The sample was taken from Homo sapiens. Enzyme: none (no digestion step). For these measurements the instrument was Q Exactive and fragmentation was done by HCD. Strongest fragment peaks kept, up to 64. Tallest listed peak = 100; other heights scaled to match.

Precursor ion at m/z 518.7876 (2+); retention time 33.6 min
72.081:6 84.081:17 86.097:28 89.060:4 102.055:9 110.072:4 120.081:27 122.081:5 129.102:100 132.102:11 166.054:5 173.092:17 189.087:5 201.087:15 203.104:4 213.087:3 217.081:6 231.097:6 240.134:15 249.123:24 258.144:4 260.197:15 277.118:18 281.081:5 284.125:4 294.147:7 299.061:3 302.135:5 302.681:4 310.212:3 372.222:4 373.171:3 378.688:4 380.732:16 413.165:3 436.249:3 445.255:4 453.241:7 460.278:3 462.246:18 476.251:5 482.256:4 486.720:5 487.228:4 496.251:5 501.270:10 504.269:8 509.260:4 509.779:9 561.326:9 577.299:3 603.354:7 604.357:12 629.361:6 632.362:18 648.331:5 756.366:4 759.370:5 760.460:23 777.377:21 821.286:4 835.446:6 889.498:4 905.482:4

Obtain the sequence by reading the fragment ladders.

With a charge of 2+, the precursor at m/z 518.7876 amounts to 1035.561 Da as a neutral molecule.

Reading from the C-terminal end, the y series starts at water plus a proton (19.018):
y1 132.102: +113.084 = L/I
y2 260.197: +128.095 = K
y4 460.278: +200.081 = tentatively A + E, or C + P, order unknown
y5 561.326: +101.048 = T
y6 632.362: +71.036 = A
y7 760.460: +128.098 = K
y8 889.498: +129.038 = E
The gap from the last y ion to the whole peptide (MH+) is 147.07, which corresponds to F

b series read N-terminus first; origin at a proton (1.007):
b2 277.118: +276.111 = tentatively E + F, order unknown
b4 476.251: +199.133 = tentatively A + K, order unknown
b5 577.299: +101.048 = T
b6 648.331: +71.032 = A
b7 777.377: +129.046 = E
b8 905.482: +128.105 = K
Whole peptide (MH+, less water) minus the last b ion: 113.08 = L/I

This spectrum was matched to FEKATAEKI, which has a computed mass of 1035.560 Da. Telling L from I takes more than these masses.

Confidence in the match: 99%
Ions assigned: immonium L/I (86.097) | immonium F (120.081) | a2 (249.123) | y7 (760.460) | b7 (777.377) | y6 (632.362) | b2 (277.118) | immonium K-NH3 (84.081) | int. AT (173.092) | y7(2+) (380.732) | int. AE (201.087) | y2 (260.197) | int. EK-H2O (240.134) | y1 (132.102) | p-H2O(2+) (509.779) | immonium E (102.055) | y5 (561.326) | b8(2+) (453.241) | b4 (476.251) | b6 (648.331) | b7-H2O (759.370) | int. TAE (302.135) | b8 (905.482) | y8(2+) (445.255) | y8 (889.498) | int. TAE-H2O (284.125) | y7-NH3(2+) (372.222) | int. EK (258.144) | y8-H2O(2+) (436.249) | int. ATAE (373.171) | b5 (577.299) | y4 (460.278)